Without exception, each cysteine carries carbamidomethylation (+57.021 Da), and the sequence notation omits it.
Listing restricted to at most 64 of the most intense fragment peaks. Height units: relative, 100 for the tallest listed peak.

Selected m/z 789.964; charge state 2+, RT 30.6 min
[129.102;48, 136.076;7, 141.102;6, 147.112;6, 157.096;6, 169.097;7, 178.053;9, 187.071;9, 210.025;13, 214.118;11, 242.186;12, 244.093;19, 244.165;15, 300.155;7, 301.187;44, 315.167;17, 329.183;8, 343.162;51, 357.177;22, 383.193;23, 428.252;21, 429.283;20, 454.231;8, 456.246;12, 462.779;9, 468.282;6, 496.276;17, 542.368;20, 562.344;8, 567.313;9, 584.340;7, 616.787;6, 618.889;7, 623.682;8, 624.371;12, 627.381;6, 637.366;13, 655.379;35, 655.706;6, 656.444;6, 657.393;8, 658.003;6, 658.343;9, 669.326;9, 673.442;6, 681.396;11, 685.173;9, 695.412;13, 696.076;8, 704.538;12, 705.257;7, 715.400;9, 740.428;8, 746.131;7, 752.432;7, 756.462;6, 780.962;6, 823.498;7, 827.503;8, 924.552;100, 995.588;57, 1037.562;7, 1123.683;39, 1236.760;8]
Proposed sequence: VGGEIKAPAVDIKGPK - 99%
Elemental formula: C71H123N19O21 | Monoisotopic mass: 1577.9141 Da | Explained intensity: 80% | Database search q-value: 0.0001 | Protein match: AHNAK nucleoprotein (Ahnak, E9Q616) | Species: Mus musculus | Measured neutral mass: 1577.913 Da
Ion assignments: 924.55: y9, 995.59: y10, 343.16: b4, 129.10: a2, 301.19: y3, 1123.68: y11, 655.38: b7, 383.19: internal PAVD, 357.18: internal GGEI, 428.25: a5, 429.28: y4, 542.37: y5, 244.09: internal GGE, 496.28: internal PAVDI, 315.17: a4, 244.17: y2, 637.37: b7-H2O, 242.19: internal IK, 456.25: b5, 624.37: internal PAVDIK, 214.12: b3, 567.31: b6-NH3, 462.78: y9++, 187.07: internal GE, 657.39: y6, 1236.76: y12, 827.50: y8, 740.43: y15++, 562.34: y11++, 300.16: internal GEI, 752.43: b8, 584.34: b6, 169.10: internal AP, 1037.56: b11, 618.89: y12++, 627.38: a7, 756.46: y7, 141.10: internal AP-CO, 147.11: y1, 157.10: b2, 780.96: parent-H2O++

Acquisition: The sample was taken from Mus musculus. Sample conditions: material: keratinocytes; genotype: Cre-inducible TurboID-MAP3K1 transgenic. Digestion protease: trypsin. Spectra were recorded on Orbitrap Eclipse using HCD fragmentation.